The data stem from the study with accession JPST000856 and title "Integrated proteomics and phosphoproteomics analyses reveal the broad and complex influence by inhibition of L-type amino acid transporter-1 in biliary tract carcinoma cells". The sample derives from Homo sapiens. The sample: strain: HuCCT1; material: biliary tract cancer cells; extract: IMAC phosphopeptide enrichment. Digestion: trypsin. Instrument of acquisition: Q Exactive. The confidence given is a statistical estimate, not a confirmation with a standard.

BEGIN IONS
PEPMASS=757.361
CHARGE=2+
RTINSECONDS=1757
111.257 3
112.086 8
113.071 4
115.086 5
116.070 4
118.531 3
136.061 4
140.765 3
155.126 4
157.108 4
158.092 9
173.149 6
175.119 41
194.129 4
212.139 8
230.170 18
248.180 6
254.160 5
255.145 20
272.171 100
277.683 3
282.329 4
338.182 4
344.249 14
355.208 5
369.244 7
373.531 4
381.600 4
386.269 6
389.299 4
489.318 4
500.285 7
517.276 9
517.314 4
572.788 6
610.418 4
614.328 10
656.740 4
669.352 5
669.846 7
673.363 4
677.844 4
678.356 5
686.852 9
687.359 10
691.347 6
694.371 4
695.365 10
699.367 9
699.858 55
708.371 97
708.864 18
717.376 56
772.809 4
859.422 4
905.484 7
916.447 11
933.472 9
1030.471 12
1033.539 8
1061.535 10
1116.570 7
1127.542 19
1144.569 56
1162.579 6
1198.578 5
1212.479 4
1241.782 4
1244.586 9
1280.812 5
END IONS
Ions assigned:
- y1 +R, 175.119
- y2 +P, 272.171
- b1 +[+229.1629]-R, 386.269
- b2 +M, 517.314
- b7, 933.472
- b8 +Q, 1061.535
- y1-H2O, 157.108
- y1-NH3, 158.092
- y2-H2O, 254.160
- y2-NH3, 255.145
- y3-H3PO4, 355.208
- y10-H3PO4, 1030.471
- b2-NH3, 500.285
- b3-NH3, 614.328
- b6-NH3, 859.422
- b7-NH3, 916.447
- b9-H3PO4, 1144.569
- b9-H3PO4²⁺, 572.788
- a2, 489.318
- a7, 905.484
- a8, 1033.539
- precursor-H3PO4²⁺, 708.371
- immonium R-NH3, 112.086
- intact tag, 230.170
Best match: [+229.1629]-RMNSTGGQT[+79.9663]PR (0.99)
Modified residues: a TMT 6/10/11-plex tag on the N-terminus and phosphorylation on T9; Elemental formula: C54[13C]4H102N20[15N]O22PS; Calculated mass: 1512.7071 Da; Bonds covered: 6 of 10; Protein's organism: Homo sapiens